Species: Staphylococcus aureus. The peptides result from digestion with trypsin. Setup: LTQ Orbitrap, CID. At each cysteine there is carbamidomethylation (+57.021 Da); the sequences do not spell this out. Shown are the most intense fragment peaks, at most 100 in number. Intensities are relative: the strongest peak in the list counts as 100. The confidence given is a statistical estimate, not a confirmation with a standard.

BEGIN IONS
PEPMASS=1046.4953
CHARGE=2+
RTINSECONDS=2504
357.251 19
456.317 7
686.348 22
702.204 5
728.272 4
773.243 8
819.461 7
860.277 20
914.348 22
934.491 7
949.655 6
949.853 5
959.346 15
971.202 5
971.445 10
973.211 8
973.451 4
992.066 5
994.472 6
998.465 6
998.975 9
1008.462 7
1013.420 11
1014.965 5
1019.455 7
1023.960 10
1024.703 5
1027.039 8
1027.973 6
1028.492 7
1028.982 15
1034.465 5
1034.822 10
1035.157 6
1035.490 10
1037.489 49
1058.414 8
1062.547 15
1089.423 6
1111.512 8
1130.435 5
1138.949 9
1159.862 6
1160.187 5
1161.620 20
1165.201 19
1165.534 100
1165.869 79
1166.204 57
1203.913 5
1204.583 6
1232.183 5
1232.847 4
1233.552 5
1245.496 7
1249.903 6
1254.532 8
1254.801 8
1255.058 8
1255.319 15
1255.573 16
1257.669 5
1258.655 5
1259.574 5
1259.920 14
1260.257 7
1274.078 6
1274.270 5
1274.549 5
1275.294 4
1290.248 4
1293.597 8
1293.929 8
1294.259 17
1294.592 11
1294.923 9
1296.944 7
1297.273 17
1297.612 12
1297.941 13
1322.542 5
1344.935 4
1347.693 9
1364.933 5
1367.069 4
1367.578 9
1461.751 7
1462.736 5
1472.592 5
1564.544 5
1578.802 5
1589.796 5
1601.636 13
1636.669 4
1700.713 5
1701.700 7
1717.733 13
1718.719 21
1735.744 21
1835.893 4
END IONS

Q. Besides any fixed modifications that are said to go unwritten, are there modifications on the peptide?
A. No, none.

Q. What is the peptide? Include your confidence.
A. QQMDQNWVQDDTFVPLK, probability 99%

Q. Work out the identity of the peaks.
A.
357.251: y3
456.317: y4
728.272: b6-NH3
819.461: y7
914.348: b7-NH3
934.491: y8
973.451: y16-H2O²⁺
1013.420: b8-NH3
1037.489: prec-H2O²⁺
1062.547: y9
1161.620: y10
1347.693: y11
1461.751: y12
1472.592: b12-NH3
1589.796: y13
1636.669: b13
1717.733: b14-H2O
1718.719: b14-NH3
1735.744: b14

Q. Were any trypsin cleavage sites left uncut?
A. No site was missed.